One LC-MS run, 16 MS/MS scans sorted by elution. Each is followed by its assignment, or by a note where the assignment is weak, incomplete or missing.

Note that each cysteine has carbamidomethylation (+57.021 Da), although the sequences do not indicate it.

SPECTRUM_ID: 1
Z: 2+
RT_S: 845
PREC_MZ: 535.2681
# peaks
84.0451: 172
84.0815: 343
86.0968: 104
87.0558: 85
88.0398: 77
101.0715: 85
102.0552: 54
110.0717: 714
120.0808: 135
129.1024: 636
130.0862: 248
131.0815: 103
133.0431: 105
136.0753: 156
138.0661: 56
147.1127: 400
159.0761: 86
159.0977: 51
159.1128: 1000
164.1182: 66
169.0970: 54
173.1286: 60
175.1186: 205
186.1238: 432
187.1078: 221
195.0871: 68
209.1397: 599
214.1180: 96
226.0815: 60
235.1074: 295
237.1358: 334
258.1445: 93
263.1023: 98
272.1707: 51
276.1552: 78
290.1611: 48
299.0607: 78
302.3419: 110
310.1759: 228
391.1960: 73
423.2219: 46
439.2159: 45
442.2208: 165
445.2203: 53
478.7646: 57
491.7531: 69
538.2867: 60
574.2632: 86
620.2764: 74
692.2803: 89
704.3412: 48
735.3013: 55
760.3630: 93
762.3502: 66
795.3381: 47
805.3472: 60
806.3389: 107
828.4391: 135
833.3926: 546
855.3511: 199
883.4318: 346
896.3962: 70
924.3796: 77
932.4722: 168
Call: SVGCKVEYK (confidence 0.80)
Annotation:
Imm-E-H2O 84.0451
Imm-K-NH3 84.0815
Imm-E 102.0552
y1-H2O 129.1024
y1-NH3 130.0862
Imm-C(cam) 133.0431
Imm-Y 136.0753
y1 147.1127
a2 159.1128
b2-H2O 169.0970
b2 187.1078
y2 310.1759
y3 439.2159
y7++ 442.2208
int VGCK 445.2203
y8++ 491.7531
y4 538.2867
b7 760.3630
y7 883.4318

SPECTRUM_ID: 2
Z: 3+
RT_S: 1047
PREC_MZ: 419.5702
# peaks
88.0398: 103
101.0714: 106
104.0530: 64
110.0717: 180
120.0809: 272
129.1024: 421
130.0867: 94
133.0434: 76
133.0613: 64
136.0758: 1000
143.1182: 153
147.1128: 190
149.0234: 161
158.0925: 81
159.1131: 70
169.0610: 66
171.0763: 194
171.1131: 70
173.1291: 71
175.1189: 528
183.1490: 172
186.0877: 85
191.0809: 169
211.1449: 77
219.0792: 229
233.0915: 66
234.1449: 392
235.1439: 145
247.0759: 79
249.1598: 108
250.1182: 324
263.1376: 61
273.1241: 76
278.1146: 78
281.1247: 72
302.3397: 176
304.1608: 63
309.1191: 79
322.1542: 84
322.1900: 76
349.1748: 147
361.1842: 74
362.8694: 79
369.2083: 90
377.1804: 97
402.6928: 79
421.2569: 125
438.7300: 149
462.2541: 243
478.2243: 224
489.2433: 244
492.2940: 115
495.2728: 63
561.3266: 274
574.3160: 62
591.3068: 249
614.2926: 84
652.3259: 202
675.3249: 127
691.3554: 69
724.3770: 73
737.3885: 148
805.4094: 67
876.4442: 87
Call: AVPLASEAQSKR (confidence 0.80)
Annotation:
Imm-Q 101.0714
a2 143.1182
y1-NH3 158.0925
b2 171.1131
y1 175.1189
y10+++ 362.8694
y8++ 438.7300
y9++ 495.2728
y7 805.4094
y8 876.4442

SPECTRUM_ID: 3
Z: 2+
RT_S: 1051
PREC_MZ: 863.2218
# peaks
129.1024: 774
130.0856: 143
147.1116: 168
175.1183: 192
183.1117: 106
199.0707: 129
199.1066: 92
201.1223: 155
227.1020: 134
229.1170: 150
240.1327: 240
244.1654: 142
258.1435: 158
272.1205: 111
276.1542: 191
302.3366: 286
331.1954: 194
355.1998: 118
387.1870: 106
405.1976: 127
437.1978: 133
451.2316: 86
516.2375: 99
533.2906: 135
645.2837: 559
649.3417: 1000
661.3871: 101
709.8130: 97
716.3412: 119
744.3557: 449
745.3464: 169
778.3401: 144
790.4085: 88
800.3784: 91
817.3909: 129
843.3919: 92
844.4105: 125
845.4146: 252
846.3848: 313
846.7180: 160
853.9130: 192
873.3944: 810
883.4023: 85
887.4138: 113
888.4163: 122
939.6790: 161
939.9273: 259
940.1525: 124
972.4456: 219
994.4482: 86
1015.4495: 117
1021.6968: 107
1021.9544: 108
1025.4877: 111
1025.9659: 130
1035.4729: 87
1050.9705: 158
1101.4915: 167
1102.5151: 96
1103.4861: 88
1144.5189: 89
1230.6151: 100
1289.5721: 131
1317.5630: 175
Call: no confident match

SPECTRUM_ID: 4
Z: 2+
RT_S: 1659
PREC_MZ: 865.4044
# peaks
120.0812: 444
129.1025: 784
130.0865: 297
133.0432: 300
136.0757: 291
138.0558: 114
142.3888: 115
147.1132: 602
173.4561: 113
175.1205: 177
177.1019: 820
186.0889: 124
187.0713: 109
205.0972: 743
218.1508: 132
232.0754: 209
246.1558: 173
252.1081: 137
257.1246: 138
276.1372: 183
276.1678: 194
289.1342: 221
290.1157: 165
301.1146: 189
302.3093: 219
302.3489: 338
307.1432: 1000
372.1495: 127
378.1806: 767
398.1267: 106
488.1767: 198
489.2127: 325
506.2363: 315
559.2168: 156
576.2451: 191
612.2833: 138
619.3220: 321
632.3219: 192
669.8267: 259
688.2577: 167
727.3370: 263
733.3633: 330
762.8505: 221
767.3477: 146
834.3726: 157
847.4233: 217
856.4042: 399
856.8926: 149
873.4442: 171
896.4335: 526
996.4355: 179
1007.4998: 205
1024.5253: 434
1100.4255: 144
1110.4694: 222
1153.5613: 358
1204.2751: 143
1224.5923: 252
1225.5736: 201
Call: unidentified

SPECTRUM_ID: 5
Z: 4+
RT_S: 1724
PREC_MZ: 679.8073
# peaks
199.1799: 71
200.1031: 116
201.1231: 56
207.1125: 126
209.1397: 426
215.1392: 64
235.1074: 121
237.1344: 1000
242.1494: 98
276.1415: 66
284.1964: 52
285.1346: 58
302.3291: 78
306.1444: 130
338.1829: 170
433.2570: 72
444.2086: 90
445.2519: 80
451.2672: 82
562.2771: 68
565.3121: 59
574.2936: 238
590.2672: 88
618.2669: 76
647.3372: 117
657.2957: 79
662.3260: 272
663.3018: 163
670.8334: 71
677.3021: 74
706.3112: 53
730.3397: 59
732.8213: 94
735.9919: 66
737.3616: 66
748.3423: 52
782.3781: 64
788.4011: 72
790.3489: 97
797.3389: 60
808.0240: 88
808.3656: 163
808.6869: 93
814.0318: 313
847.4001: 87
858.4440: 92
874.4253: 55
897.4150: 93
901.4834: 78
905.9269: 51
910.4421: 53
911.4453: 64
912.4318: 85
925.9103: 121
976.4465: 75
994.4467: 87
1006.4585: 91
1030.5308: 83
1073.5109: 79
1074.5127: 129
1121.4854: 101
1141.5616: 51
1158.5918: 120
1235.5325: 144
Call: unknown

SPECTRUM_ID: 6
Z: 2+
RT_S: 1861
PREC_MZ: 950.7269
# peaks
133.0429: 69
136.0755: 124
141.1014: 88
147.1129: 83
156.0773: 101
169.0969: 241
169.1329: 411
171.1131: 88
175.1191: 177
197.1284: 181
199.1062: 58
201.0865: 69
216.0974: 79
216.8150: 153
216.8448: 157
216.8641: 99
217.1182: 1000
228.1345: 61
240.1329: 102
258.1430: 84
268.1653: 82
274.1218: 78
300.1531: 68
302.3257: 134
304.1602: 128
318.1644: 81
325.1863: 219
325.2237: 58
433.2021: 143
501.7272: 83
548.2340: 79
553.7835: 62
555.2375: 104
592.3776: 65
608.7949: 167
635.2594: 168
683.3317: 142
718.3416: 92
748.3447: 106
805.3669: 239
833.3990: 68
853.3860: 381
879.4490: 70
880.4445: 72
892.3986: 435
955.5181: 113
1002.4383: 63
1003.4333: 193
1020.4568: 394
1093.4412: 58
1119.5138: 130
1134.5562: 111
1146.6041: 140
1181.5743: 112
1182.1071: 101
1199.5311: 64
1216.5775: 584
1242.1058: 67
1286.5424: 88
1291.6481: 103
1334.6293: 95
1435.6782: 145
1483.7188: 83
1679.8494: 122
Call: no reliable match

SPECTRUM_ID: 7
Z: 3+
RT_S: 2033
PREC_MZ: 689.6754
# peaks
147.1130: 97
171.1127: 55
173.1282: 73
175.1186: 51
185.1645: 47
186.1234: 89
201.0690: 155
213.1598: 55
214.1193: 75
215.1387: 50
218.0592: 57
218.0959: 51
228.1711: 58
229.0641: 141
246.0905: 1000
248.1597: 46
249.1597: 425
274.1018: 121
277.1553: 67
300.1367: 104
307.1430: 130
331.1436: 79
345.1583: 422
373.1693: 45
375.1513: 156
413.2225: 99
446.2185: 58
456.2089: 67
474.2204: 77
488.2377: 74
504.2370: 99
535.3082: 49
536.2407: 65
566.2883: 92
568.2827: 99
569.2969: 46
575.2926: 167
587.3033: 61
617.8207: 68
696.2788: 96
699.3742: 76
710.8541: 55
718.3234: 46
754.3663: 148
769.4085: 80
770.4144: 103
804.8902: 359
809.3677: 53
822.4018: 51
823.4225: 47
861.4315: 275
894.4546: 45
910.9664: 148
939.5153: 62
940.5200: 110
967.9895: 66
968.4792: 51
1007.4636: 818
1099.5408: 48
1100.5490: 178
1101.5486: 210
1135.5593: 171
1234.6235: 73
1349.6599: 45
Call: unidentified

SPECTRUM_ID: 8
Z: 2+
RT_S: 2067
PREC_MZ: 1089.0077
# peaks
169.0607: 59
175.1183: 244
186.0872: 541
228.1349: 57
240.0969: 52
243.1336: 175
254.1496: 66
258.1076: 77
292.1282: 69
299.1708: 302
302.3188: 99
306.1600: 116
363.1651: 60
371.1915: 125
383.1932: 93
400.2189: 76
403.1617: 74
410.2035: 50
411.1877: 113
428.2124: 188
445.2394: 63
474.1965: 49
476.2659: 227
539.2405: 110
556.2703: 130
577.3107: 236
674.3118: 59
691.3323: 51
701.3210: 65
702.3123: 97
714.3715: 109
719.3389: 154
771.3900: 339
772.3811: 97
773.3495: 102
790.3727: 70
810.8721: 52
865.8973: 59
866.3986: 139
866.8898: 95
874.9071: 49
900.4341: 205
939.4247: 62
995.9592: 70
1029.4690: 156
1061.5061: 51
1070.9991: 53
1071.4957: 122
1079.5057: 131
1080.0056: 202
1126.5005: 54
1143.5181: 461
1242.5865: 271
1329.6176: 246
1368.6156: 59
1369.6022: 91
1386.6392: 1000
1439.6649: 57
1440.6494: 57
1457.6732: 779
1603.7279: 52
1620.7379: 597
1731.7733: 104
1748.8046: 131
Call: ANLEQYAGSVNEEGHTGLMR picked at isotope +1 (confidence 0.90)
Theoretical neutral mass: 2175.0015 Da
Annotation:
b2-NH3 169.0607
y1 175.1183
b2 186.0872
int NL 228.1349
int EQ-H2O 240.0969
int LE 243.1336
int EQ 258.1076
int QY 292.1282
b3 299.1708
y2 306.1600
int QYA 363.1651
int LEQ 371.1915
a4 400.2189
b4-H2O 410.2035
b4-NH3 411.1877
b4 428.2124
y4 476.2659
b5-NH3 539.2405
b5 556.2703
y5 577.3107
b6-H2O 701.3210
b6-NH3 702.3123
y6 714.3715
b6 719.3389
y7 771.3900
b7-NH3 773.3495
b7 790.3727
y15++ 810.8721
y16-H2O++ 865.8973
y16-H2O++ 13C 866.3986
y16++ 874.9071
y8 900.4341
y17++ 939.4247
y18++ 995.9592
y9 1029.4690
precursor-H2O++ 1079.5057
precursor-H2O++ 13C 1080.0056
y10-NH3 1126.5005
y10 1143.5181
y11 1242.5865
y12 1329.6176
y13-NH3 1369.6022
y13 1386.6392
y14-H2O 1439.6649
y14-NH3 1440.6494
y14 1457.6732
y15 1620.7379
y16-NH3 1731.7733
y16 1748.8046

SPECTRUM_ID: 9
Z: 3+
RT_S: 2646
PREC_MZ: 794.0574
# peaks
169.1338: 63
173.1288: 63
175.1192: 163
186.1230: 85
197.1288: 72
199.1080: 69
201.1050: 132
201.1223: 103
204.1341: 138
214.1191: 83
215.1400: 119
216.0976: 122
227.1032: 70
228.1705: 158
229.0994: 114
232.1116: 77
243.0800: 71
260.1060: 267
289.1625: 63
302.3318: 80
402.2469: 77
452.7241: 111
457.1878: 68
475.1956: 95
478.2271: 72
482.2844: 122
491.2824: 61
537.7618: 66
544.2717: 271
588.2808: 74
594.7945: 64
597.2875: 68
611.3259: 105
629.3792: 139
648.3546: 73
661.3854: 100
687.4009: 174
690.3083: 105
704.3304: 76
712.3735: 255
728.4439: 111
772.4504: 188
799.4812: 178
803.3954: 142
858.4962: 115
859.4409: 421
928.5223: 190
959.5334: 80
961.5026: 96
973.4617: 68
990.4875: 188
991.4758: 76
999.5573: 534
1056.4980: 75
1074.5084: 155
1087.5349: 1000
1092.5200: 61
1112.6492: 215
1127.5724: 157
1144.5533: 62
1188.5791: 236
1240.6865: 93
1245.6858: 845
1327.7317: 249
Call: no peptide assigned

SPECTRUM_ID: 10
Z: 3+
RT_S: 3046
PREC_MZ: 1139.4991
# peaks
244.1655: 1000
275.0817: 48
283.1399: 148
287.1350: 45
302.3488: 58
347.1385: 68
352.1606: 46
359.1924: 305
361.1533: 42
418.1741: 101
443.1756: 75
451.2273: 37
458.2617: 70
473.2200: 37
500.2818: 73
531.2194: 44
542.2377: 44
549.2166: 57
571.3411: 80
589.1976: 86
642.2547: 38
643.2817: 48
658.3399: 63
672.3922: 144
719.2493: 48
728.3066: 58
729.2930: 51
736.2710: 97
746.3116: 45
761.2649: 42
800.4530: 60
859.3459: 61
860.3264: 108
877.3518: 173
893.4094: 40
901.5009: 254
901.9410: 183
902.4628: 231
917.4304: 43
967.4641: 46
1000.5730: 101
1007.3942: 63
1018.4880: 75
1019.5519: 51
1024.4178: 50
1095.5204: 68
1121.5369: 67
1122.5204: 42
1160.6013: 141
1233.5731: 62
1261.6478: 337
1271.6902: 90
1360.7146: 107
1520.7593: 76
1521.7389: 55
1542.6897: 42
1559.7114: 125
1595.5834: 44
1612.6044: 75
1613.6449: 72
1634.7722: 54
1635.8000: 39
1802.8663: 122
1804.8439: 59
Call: no reliable match

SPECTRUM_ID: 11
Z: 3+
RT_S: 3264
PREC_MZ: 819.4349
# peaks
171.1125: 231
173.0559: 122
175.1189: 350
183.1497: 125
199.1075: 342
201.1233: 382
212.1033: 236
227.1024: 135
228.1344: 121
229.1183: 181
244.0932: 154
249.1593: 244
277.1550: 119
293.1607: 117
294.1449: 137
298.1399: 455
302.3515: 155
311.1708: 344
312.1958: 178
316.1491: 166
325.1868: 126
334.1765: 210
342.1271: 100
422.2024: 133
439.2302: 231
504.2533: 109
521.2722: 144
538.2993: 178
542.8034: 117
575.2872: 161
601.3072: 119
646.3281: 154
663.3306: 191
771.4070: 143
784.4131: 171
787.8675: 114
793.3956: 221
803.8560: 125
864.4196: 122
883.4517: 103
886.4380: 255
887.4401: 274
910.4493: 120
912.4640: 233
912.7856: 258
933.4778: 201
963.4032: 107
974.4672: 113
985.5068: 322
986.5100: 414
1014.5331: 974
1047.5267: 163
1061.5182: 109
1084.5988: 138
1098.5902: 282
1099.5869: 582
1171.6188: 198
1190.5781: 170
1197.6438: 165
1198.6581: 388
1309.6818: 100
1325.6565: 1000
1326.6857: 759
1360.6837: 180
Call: DLSLPPDSSIFLSPEEAIELKR (confidence 0.90)
Theoretical neutral mass: 2455.2846 Da; Error: -0.7 ppm
Annotation:
y1 175.1189
a2 201.1233
b2 229.1183
b3-H2O 298.1399
b3 316.1491
y9++ 542.8034
y18++ 1014.5331
y9 1084.5988

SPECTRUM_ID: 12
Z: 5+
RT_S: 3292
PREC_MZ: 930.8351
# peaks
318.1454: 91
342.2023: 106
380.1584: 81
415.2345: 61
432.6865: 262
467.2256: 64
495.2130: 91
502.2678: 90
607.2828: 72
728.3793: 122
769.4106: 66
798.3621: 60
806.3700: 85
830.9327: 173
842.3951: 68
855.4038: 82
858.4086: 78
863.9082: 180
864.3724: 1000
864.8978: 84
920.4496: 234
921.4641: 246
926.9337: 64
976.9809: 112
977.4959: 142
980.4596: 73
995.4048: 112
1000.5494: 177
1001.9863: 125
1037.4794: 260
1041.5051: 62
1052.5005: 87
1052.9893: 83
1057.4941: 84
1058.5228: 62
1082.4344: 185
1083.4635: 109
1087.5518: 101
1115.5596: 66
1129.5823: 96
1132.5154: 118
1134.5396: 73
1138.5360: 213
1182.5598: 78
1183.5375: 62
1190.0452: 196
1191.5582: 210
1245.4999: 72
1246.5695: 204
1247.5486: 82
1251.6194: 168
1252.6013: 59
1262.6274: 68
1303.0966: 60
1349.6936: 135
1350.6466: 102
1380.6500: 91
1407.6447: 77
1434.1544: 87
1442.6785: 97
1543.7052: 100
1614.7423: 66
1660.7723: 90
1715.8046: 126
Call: not identified

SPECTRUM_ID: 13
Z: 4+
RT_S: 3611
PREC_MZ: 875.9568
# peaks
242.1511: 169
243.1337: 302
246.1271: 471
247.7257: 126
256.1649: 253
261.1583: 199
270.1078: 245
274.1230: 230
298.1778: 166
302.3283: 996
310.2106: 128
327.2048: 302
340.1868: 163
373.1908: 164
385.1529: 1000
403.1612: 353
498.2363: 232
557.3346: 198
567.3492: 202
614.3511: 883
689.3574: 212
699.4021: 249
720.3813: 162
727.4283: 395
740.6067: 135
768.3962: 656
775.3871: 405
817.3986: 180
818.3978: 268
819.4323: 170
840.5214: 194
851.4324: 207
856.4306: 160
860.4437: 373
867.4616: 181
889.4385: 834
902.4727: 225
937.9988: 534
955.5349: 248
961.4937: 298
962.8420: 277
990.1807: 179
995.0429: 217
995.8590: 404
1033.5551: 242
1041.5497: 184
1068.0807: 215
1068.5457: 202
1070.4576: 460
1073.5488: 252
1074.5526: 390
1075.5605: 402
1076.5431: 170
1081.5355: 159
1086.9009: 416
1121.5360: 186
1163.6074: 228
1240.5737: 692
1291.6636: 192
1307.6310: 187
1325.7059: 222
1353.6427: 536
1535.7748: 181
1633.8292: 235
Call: EICIVNSAGHTALFLAAVNGHGDVVDILGPLEAK (confidence 0.90)
Theoretical neutral mass: 3499.8133 Da; Error: -4.4 ppm
Annotation:
int AAV 242.1511
b2 243.1337
int LAA 256.1649
int PLE 340.1868
int CIV 373.1908
b3-H2O 385.1529
b3 403.1612
b4-H2O 498.2363
y5 557.3346
y6 614.3511
y7 727.4283
y8 840.5214
y18++ 902.4727
y19++ 937.9988
y9 955.5349
y29+++ 962.8420
y30+++ 995.8590
y31+++ 1033.5551
y21++ 1068.0807
y32+++ 1086.9009
y13 1325.7059
y16 1633.8292

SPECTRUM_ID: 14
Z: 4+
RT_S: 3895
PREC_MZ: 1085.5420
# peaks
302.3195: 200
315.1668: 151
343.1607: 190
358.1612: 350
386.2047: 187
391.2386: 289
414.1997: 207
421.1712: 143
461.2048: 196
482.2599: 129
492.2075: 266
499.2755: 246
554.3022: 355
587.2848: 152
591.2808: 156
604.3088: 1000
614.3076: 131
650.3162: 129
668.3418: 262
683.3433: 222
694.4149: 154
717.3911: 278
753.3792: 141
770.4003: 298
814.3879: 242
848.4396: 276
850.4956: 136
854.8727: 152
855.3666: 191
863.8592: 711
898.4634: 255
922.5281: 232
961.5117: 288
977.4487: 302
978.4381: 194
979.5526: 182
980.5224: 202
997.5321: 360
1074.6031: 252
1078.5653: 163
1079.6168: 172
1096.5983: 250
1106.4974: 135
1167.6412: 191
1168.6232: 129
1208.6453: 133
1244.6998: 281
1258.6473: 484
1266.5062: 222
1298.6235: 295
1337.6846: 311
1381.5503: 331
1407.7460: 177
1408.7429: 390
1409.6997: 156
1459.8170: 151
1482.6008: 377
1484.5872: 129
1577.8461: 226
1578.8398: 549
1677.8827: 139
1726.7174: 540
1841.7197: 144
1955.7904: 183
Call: no reliable match

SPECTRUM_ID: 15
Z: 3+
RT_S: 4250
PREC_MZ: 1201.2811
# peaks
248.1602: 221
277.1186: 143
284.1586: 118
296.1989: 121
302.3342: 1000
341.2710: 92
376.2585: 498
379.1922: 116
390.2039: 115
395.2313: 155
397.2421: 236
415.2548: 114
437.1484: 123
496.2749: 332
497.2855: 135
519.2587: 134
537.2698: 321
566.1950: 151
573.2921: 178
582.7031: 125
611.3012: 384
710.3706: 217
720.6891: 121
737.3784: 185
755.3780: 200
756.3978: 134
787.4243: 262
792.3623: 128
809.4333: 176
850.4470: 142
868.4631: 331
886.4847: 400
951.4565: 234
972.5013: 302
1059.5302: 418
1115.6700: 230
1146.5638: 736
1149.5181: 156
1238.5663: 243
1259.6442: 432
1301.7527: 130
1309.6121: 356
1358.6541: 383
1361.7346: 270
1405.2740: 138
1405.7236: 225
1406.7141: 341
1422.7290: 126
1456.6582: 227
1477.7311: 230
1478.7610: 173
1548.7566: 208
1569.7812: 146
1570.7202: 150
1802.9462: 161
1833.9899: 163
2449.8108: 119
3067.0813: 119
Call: unassigned

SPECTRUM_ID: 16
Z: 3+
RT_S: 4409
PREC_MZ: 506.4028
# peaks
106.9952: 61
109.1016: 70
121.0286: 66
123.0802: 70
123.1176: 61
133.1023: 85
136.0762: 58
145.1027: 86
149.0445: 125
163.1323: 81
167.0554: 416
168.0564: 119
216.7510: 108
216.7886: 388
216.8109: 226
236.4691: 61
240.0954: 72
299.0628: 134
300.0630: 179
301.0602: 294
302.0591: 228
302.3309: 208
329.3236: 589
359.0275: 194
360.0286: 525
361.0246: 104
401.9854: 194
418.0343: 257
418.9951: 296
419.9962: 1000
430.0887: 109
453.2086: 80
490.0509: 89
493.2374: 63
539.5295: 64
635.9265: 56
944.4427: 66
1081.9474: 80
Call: unknown

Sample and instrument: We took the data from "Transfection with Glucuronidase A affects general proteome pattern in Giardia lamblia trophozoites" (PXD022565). The sample comes from Giardia duodenalis assemblage B. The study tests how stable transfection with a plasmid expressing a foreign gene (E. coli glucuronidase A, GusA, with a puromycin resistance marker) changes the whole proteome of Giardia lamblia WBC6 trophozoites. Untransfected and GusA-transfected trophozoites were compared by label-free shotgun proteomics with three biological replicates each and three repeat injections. The sample: strain: WBC6; material: trophozoites; genotype: wild type (untransfected); medium: modified TYI-S-33. The proteins had been digested by trypsin. Acquired on Q Exactive HF with HCD.